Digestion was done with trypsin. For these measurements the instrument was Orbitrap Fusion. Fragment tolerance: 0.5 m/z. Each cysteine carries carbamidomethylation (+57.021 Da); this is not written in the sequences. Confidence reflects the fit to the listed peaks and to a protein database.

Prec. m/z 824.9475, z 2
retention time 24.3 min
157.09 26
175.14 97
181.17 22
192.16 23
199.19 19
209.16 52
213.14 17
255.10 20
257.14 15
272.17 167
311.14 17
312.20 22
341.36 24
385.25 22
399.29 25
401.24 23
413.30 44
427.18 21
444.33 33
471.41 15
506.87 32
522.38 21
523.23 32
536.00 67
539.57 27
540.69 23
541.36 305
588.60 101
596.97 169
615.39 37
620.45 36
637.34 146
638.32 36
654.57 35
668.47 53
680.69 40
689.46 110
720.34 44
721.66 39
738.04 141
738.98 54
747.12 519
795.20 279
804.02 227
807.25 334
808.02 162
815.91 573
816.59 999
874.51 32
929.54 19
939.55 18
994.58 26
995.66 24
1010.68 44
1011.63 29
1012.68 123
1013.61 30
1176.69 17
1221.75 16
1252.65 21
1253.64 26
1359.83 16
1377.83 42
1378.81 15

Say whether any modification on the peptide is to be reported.
No modification to report.

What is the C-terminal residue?
R = arginine.

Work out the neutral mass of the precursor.
The value is 1647.880 Da, the product of (m/z − 1.00728) and 2.

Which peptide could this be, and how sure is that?
RDHLDSTRPVSPLR
Conf.: 99%

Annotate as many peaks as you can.
175.14 [y1], 385.25 [y3], 668.47 [y6], 1012.68 [y9], 506.87 [y9 2+], 1377.83 [y12], 689.46 [y12 2+], 747.12 [y13 2+], 272.17 [b2], 522.38 [b4], 637.34 [b5], 157.09 [y1-H2O], 994.58 [y9-H2O], 1359.83 [y12-H2O], 255.10 [b2-NH3], 620.45 [b5-NH3], 738.04 [b13 2+ or y13-H2O 2+], 815.91 [precursor-H2O 2+], 638.32 [b5 M+1], 1013.61 [y9 M+1], 1378.81 [y12 M+1]

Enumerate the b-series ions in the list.
b2, b4 and b5.